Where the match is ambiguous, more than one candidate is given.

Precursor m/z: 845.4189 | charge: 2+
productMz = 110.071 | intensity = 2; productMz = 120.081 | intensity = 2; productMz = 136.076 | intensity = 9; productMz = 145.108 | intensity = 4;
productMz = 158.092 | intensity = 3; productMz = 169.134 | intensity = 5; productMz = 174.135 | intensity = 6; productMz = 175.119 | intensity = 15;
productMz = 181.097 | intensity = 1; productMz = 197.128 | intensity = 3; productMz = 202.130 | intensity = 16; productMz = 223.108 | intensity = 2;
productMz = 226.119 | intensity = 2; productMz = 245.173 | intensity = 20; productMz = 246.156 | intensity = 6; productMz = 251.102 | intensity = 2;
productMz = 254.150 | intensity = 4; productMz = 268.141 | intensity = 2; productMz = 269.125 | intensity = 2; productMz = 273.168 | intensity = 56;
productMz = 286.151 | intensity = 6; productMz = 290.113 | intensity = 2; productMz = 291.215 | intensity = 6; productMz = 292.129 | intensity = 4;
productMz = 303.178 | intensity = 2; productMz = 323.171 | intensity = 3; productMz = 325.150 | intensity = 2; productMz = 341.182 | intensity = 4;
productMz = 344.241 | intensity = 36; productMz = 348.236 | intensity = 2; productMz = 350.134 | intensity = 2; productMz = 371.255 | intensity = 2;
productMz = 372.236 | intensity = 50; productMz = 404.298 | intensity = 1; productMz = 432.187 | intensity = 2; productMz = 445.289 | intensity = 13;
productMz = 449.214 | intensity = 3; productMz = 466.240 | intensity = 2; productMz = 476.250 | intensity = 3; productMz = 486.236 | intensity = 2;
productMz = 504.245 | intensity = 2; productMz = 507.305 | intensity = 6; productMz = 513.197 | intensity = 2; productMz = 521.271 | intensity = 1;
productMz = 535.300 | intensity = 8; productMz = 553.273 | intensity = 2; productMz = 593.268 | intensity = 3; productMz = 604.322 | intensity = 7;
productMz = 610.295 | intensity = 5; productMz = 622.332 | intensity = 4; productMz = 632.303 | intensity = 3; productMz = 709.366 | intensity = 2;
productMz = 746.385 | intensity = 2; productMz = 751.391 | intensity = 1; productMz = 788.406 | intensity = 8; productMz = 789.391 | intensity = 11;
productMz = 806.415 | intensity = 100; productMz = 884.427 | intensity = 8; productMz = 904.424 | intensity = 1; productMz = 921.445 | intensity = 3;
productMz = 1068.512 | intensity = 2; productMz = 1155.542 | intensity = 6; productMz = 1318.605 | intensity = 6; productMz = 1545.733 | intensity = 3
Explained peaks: y1 at 175.119, y2 at 303.178, y3 at 466.240, y4 at 553.273, y5 at 610.295, y6 at 709.366, y7 at 806.415, y8 at 921.445, y9 at 1068.512, y10 at 1155.542, y11 at 1318.605, b1 at 202.130, b2 at 273.168, b3 at 372.236, b4 at 535.300, b5 at 622.332, b7 at 884.427, y1-NH3 at 158.092, y2-NH3 at 286.151, y3-NH3 at 449.214, y5-NH3 at 593.268, y7-H2O at 788.406, y7-NH3 at 789.391, y8-NH3 at 904.424, b5-H2O at 604.322, b6-H2O at 751.391, a1 at 174.135, a2 at 245.173, a3 at 344.241, a4 at 507.305, int PV-CO at 169.134, int PV at 197.128, int YS-CO at 223.108, int YS at 251.102, int PVG at 254.150, int YQ at 292.129, int PVGS at 341.182, int SFD at 350.134, int PVGSY at 504.245, int YSFD at 513.197, int PVGSYQ at 632.303, imm(F) at 120.081, imm(Y) at 136.076, intact tag at 145.108
Putative peptide: [iTRAQ4plex]-GAVYSFDPVGSYQR, probability 0.99
Calculated monoisotopic mass: 1688.8280 Da | Cleavages seen: 13 of 13 | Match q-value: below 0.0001 | Neutral mass: 1688.823 Da | Order not shown by the fragments: none

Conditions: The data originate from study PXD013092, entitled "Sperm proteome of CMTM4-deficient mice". Organism: Mus musculus. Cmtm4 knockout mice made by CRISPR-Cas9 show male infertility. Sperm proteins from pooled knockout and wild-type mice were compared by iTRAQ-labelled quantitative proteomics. Sample conditions: material: sperm; itraq mix: Cmtm4 knockout and wild type. The enzyme used for digestion was trypsin. Mass spectrometer used: Q Exactive.